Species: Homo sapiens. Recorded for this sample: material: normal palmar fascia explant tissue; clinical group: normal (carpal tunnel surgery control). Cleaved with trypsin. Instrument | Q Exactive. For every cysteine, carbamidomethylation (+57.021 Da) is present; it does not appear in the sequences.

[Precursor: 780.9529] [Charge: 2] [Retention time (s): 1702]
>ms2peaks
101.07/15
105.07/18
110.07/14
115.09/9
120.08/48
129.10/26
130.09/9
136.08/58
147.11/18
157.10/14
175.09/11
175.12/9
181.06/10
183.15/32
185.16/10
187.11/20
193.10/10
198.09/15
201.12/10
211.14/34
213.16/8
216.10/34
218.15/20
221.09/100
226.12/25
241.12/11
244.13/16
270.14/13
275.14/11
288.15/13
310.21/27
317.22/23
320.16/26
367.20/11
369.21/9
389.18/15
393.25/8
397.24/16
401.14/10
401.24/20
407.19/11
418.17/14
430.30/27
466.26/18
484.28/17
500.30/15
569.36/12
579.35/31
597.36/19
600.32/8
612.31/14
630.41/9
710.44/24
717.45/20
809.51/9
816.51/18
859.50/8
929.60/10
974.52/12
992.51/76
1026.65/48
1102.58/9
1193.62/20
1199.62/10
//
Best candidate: YGVSQPLVSSIIVAK
Probability correct: 99%
Chemical formula: C72H121N17O21
Error: -0.7 ppm
Explained intensity: 51%
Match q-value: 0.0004
From protein: Titin (TTN, Q8WZ42)
Measured neutral mass: 1559.891 Da
Assignments: y1 147.11; y2 218.15; y3 317.22; y4 430.30; y6 630.41; y7 717.45; y8 816.51; y9 929.60; y10 1026.65; b2 221.09; b3 320.16; b4 407.19; y1-H2O 129.10; y1-NH3 130.09; y2-NH3 201.12; b4-H2O 389.18; a2 193.10; internal GVS-H2O 226.12; internal GVS 244.13; internal SSI-H2O 270.14; internal SSI 288.15; internal PLV 310.21; internal PLVS 397.24; internal SSII 401.24; internal PLVSS 484.28; internal PLVSSI 597.36; immonium Q 101.07; immonium Y 136.08